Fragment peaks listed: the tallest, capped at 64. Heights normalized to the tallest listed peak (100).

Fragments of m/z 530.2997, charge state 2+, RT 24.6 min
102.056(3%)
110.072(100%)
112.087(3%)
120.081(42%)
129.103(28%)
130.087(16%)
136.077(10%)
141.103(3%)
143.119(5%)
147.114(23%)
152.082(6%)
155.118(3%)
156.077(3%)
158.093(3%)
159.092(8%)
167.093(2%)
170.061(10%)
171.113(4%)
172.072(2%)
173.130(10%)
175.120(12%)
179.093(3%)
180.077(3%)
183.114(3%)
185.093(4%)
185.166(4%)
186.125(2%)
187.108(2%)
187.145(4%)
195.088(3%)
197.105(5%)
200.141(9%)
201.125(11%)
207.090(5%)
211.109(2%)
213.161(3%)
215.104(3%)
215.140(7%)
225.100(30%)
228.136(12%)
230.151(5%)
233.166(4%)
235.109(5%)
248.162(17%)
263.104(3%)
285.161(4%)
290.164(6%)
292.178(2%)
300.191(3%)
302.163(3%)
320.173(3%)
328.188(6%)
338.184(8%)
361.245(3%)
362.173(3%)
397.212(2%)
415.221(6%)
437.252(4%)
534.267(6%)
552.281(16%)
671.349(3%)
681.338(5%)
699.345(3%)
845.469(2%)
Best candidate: HSLVDFLTK
Match confidence: 99%
Could also be: none
Modified residues: none; Calculated mass: 1058.5760 Da; Error: +8.3 ppm; Bonds covered: 7 of 8; Measured neutral mass: 1058.585 Da; Residues the ladder does not order: H1-S2
Matched peaks: 147.11 is y1, 248.16 is y2, 361.25 is y3, 225.10 is b2, 338.18 is b3, 437.25 is b4, 552.28 is b5, 699.35 is b6, 129.10 is y1-18, 130.09 is y1-17, 230.15 is y2-18, 207.09 is b2-18, 320.17 is b3-18, 534.27 is b5-18, 681.34 is b6-18, 197.11 is a2, 173.13 is SL-28 internal, 183.11 is SL-18 internal, 185.17 is LV-28 internal, 187.11 is VD-28 internal, 187.15 is LT-28 internal, 201.13 is SL internal, 213.16 is LV internal, 215.10 is VD internal, 215.14 is LT internal, 235.11 is DF-28 internal, 263.10 is DF internal, 300.19 is SLV internal, 328.19 is LVD internal, 362.17 is VDF internal, 415.22 is SLVD internal, 110.07 is immonium H, 120.08 is immonium F

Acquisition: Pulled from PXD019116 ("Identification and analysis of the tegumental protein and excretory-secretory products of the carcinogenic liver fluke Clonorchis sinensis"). Species in the dataset: Rattus norvegicus and Clonorchis sinensis. Proteome characterisation of adult Clonorchis sinensis liver flukes, a carcinogenic parasite, to find excretory-secretory products, tegument proteins and outer surface proteins. Three fractions were each analysed once: 6-h culture supernatant, sequentially extracted tegument, and surface-biotinylated proteins purified by streptavidin. Proteins in urea lysis buffer were acetone precipitated, reduced, alkylated and trypsin digested, then desalted on Strata X SPE. NanoLC (EASY-nLC 1000, C18) coupled to an LTQ Orbitrap Elite, data-dependent top-20 HCD. Sample details: time: adult stage. Cleaved with trypsin. Tandem mass spectra were obtained on LTQ Orbitrap Elite.